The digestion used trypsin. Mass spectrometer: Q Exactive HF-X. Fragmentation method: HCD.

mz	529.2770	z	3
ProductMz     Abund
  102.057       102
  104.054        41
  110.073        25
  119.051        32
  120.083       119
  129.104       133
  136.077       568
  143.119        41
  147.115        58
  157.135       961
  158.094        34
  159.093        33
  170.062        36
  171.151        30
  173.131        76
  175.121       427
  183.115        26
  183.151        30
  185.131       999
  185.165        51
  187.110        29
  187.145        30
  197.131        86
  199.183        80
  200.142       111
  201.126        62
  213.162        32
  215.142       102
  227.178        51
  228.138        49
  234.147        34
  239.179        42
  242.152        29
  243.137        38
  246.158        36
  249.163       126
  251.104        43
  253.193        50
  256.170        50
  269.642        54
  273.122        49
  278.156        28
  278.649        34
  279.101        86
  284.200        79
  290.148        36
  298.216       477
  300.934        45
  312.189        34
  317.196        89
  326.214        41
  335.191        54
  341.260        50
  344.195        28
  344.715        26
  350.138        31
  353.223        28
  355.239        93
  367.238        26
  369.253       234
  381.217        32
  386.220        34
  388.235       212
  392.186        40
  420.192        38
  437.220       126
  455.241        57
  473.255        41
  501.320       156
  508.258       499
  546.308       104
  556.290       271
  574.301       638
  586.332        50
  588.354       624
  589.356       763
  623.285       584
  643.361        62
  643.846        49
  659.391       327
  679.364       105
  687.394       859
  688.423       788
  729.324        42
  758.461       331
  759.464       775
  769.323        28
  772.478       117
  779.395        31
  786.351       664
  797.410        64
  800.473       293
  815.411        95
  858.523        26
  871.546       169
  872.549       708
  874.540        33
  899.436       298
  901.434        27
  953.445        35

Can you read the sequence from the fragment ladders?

The precursor at m/z 529.2770 with charge 3+ has a neutral mass of 1584.809 Da.

Beginning at water plus a proton (19.018), read the y ions from the C-terminus:
y1 175.121: +156.103 = R
y2 290.148: +115.027 = D
y3 437.220: +147.072 = F
y4 508.258: +71.038 = A
y5 623.285: +115.027 = D
y6 786.351: +163.066 = Y
y7 899.436: +113.085 = L/I
Step from the final y ion to the whole peptide (MH+): 686.38 = an unread stretch

Reading the b ions from the N-terminus, with a proton (1.007) as the start:
b ion 386.220: +385.213 = an unread stretch
b ion 473.255: +87.035 = S
b ion 574.301: +101.046 = T
b ion 687.394: +113.093 = L/I
b ion 800.473: +113.079 = L/I

Reading, N- to C-terminus: <gap 385.213>STLLYDAFDR (unresolved stretches are given as masses). Leu and Ile weigh the same, so both are written L.

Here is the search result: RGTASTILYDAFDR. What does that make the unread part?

The gap of 385.213 is RGTA, calculated 385.207.
The peptide's calculated mass is 1584.790 Da.

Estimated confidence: secure, 99%
Fragment ions:
imm F: 120.083
imm Y: 136.077
b3^2: 158.094
y1: 175.121
y2-17: 273.122
b6-18^2: 278.649
y2: 290.148
b7-18^2: 335.191
b7^2: 344.195
internal YDA: 350.138
b4: 386.220
internal LYD: 392.186
y3-17: 420.192
y3: 437.220
b5-18: 455.241
b5: 473.255
y4: 508.258
a6: 546.308
b6-18: 556.290
b6: 574.301
y5: 623.285
a7: 659.391
b7: 687.394
y6-17: 769.323
a8: 772.478
y6: 786.351
b8: 800.473
y7: 899.436